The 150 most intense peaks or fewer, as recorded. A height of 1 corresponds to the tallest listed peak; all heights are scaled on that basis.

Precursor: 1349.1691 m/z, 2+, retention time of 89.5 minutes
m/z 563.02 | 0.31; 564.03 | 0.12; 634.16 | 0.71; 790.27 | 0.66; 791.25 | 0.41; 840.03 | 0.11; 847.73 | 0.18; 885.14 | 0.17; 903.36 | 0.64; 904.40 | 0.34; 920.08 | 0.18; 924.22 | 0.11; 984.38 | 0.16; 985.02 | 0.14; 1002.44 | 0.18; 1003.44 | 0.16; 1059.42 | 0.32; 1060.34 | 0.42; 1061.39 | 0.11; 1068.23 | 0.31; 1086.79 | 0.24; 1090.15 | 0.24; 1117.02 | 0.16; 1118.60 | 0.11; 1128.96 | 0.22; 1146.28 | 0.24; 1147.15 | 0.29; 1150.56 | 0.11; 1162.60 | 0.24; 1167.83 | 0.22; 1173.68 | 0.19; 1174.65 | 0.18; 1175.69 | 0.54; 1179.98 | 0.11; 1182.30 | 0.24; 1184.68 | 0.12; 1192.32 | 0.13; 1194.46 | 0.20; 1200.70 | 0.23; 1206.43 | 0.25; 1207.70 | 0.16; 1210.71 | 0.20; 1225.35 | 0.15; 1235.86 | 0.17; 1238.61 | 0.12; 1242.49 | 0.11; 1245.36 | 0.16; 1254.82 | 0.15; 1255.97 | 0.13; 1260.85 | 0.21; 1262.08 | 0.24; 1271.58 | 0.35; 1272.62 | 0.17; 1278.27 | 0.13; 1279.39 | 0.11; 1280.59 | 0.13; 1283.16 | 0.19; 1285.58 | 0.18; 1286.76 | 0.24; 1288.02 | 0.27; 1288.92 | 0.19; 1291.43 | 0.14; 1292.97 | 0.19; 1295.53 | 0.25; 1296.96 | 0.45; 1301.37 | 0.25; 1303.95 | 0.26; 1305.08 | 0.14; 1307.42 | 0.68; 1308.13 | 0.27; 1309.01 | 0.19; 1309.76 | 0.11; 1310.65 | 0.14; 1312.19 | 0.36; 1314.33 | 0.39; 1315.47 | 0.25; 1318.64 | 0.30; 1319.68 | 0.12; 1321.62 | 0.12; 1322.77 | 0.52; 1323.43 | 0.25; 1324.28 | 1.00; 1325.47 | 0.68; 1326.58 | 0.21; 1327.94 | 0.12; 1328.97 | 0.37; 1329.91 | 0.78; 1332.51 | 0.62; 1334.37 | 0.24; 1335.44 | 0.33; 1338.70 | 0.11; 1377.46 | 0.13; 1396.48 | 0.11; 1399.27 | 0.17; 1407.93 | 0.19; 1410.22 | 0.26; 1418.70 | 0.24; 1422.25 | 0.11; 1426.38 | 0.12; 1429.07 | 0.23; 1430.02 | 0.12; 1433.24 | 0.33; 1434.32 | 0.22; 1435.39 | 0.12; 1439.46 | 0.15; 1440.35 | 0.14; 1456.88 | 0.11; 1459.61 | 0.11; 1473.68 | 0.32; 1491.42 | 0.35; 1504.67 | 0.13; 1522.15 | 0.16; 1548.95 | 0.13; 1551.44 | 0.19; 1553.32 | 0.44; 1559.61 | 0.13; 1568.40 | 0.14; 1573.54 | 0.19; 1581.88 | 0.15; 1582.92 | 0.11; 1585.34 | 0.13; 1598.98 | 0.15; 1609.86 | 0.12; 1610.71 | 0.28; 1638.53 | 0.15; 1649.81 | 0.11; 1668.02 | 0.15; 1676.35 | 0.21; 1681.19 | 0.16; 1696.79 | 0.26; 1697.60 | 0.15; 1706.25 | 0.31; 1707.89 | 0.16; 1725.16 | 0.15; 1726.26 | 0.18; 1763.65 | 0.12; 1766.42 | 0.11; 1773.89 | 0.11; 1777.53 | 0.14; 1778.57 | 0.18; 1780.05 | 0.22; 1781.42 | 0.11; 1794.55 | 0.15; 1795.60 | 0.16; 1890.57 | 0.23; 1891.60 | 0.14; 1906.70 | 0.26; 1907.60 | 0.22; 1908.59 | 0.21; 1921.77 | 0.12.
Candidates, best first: {"[+57.0215]-GGYDVEIQNITDEFGVLGVAGPYAR": 0.40}
Matched peaks:
y5+: 563.02
y5+ iso1: 564.03
y6+: 634.16
y8+: 790.27
y9+: 903.36
y9+ iso1: 904.40
y10-H2O+: 984.38
y10+: 1002.44
y11+: 1059.42
y12+: 1206.43
y13+: 1335.44
b13+: 1491.42
b14+: 1638.53

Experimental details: Sample conditions: material: liver. Digest: trypsin. Precursors were fragmented using CID. Low-resolution MS/MS; allow 0.5 m/z on fragment masses.